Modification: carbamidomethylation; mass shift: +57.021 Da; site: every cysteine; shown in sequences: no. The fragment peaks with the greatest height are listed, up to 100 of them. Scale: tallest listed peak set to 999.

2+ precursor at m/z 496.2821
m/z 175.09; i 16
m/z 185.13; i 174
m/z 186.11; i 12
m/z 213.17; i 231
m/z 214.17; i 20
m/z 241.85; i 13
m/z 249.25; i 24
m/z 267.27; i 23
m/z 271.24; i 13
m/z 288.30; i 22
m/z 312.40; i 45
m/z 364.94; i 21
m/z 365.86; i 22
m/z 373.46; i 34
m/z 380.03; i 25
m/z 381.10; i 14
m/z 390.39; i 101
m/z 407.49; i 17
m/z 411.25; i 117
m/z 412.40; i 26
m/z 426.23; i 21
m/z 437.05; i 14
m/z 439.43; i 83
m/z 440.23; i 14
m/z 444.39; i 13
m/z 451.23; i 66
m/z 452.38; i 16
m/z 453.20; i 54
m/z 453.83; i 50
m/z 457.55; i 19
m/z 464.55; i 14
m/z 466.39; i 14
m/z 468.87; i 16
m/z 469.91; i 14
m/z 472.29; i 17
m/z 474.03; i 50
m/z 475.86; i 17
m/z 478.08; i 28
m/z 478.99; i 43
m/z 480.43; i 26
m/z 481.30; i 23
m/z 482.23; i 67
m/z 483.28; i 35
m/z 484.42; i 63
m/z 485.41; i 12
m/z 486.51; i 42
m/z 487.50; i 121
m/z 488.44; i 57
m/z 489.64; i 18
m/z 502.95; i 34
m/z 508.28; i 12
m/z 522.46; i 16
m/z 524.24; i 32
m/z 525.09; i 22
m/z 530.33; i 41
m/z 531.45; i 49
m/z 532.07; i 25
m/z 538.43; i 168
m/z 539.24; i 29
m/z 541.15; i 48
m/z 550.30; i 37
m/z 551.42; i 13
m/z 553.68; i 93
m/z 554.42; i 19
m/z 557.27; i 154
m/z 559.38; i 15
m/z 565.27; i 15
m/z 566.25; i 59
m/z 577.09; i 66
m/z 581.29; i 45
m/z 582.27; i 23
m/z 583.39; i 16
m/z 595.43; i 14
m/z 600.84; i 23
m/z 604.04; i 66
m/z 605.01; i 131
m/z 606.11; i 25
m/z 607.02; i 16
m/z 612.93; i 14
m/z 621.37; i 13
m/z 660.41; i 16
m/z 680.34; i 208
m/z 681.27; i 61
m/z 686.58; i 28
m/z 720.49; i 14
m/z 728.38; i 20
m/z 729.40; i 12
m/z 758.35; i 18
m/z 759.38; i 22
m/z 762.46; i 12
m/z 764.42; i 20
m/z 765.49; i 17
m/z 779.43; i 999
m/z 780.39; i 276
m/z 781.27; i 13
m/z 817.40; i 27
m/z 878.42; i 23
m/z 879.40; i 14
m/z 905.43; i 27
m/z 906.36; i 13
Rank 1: LVVNDYLR
Confidence: very strong, 99%
Next best: nothing close
Modifications: none
Explained intensity: 47%
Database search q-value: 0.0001
Matched peaks:
| m/z | ion |
|---|---|
| 288.30 | y2+ +LR |
| 451.23 | y3+ +Y |
| 566.25 | y4+ +D |
| 680.34 | y5+ +N |
| 779.43 | y6+ +V |
| 390.39 | y6++ |
| 878.42 | y7+ +V |
| 213.17 | b2+ +LV |
| 426.23 | b4+ +VN |
| 817.40 | b7+ +DYL |
| 524.24 | b5-NH3+ |
| 185.13 | a2+ |
| 487.50 | p-H2O++ |
| 452.38 | y3+ iso1 |
| 681.27 | y5+ iso1 |
| 780.39 | y6+ iso1 |
| 879.40 | y7+ iso1 |

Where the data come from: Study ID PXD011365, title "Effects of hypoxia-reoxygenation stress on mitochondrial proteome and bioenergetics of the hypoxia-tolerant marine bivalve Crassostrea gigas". The sample under study is from Magallana gigas. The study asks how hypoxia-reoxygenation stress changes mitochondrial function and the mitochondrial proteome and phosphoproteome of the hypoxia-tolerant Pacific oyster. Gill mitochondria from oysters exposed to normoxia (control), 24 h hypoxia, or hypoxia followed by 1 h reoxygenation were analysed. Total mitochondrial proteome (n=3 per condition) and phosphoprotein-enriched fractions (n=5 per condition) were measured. Recorded for this sample: material: gill mitochondria; extract: phosphoprotein-enriched mitochondrial proteins. Protease used: trypsin. Fragment masses are of low resolution, good to about 0.5 m/z.